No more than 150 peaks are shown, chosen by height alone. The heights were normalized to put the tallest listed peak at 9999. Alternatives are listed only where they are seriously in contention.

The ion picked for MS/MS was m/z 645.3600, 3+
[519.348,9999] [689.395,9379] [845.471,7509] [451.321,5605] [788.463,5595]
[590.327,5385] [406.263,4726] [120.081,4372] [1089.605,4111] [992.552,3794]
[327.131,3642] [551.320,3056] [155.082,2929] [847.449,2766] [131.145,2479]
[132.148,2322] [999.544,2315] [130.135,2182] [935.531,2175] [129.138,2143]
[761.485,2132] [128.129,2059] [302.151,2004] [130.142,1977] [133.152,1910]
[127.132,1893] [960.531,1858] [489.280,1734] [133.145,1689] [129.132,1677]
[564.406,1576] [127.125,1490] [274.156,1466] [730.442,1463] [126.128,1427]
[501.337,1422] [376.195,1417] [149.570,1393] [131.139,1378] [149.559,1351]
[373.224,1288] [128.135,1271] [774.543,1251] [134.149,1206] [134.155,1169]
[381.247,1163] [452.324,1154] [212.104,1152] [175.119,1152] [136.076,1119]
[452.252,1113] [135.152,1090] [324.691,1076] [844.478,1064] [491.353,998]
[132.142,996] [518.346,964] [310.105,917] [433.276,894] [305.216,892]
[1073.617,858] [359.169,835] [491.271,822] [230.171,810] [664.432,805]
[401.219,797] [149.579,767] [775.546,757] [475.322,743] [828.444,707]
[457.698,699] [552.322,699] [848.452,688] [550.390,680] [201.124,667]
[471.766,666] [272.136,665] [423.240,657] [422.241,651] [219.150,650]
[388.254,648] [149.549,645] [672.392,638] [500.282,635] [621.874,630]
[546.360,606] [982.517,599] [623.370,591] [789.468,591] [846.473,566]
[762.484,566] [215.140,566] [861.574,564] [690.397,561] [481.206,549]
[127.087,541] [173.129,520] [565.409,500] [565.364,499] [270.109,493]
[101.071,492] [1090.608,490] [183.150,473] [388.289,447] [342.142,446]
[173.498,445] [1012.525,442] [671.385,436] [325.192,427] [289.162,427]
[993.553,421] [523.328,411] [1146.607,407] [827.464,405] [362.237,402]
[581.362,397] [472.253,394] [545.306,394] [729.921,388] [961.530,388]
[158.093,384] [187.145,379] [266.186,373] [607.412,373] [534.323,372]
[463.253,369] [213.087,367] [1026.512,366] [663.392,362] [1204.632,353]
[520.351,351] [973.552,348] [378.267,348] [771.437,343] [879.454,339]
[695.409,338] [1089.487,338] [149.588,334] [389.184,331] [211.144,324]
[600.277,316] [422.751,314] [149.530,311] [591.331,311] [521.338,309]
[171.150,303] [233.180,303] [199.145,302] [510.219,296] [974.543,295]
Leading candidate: [TMTpro]-TIPNDPGFVVTLSNR (very high)
PTMs: a TMTpro tag on the N-terminus; Theoretical neutral mass: 1933.0594 Da; Mass error: -0.6 ppm; Explained intensity: 67%; Protein: Ubiquitin carboxyl-terminal hydrolase 7 (Usp7, Q6A4J8); Species: Mus musculus; Neutral mass: 1933.058 Da
Matched peaks: 175.119 [y1], 289.162 [y2], 376.195 [y3], 489.280 [y4], 590.327 [y5], 689.395 [y6], 788.463 [y7], 935.531 [y8], 992.552 [y9], 1089.605 [y10], 545.306 [y10 2+], 1204.632 [y11], 406.263 [b1], 519.348 [b2], 730.442 [b4], 845.471 [b5], 999.544 [b7], 1146.607 [b8], 158.093 [y1-NH3], 272.136 [y2-NH3], 359.169 [y3-NH3], 472.253 [y4-NH3], 671.385 [y6-H2O], 771.437 [y7-NH3], 974.543 [y9-H2O], 501.337 [b2-H2O], 827.464 [b5-H2O], 828.444 [b5-NH3], 982.517 [b7-NH3], 378.267 [a1], 491.353 [a2], 127.087 [int(PG-CO)], 155.082 [int(PG)], 171.150 [int(VV-CO)], 173.129 [int(VT-CO)], 183.150 [int(IP-CO)], 187.145 [int(TL-CO)], 199.145 [int(VV)], 201.124 [int(VT)], 211.144 [int(IP)], 212.104 [int(PN)], 213.087 [int(DP)], 215.140 [int(TL)], 270.109 [int(DPG)], 302.151 [int(PGF)], 327.131 [int(PND)], 401.219 [int(PGFV)], 481.206 [int(PNDPG)], 120.081 [F immonium], 305.216 [tag ion], 126.128 [reporter ion], 127.125 [reporter ion], 127.132 [reporter ion], 128.129 [reporter ion], 128.135 [reporter ion], 129.132 [reporter ion], 129.138 [reporter ion], 130.135 [reporter ion], 130.142 [reporter ion], 131.139 [reporter ion], 131.145 [reporter ion], 132.142 [reporter ion], 132.148 [reporter ion], 133.145 [reporter ion], 133.152 [reporter ion], 134.149 [reporter ion], 134.155 [reporter ion], 135.152 [reporter ion], 520.351 [b2 isotope], 591.331 [y5 isotope], 690.397 [y6 isotope], 789.468 [y7 isotope], 846.473 [b5 isotope], 993.553 [y9 isotope], 1090.608 [y10 isotope]

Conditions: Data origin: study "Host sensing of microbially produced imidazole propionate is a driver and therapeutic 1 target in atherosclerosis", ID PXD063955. Species of origin: Mus musculus. Digestion was done with trypsin. Run on Orbitrap Fusion, fragmented with HCD.